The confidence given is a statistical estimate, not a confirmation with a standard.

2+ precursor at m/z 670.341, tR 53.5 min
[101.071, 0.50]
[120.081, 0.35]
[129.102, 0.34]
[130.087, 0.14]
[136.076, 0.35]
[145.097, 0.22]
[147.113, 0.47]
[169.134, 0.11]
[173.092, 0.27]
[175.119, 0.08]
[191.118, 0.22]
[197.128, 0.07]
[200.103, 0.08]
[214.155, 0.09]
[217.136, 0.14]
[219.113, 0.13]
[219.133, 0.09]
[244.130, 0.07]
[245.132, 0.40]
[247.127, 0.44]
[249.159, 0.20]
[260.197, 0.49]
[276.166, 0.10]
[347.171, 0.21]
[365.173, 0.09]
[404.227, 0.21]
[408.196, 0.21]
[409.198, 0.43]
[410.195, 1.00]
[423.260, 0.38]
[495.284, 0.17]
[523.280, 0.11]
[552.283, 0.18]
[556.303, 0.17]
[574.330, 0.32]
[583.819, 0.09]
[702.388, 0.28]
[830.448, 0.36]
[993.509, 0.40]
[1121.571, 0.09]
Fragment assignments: y1 = 175.12, y2 = 276.17, y3 = 404.23, y5 = 574.33, y6 = 702.39, y7 = 830.45, y8 = 993.51, y9 = 1121.57, b2 = 219.11, b3 = 347.17, y9-H2O(2+) = 552.28, a2 = 191.12, imm Q = 101.07, imm F = 120.08, imm Y = 136.08
Match: FAQYQQGIQTR [very strong, 99%]
Modifications: none
Chemical formula: C59H90N18O18
Monoisotopic mass: 1338.6680 Da
Intensity explained: 38%
Cleavages seen: 8 of 10
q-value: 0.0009
Source protein: Vitellogenin (NEMVEDRAFT_v1g205229, A7S177)
Species: Nematostella vectensis
Precursor neutral mass: 1338.667 Da
Peptide ends: one end was not made by the enzyme

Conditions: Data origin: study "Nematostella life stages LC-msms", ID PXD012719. Biological source: Nematostella vectensis. The digestion used trypsin. Precursors were fragmented using HCD; instrument: Q Exactive.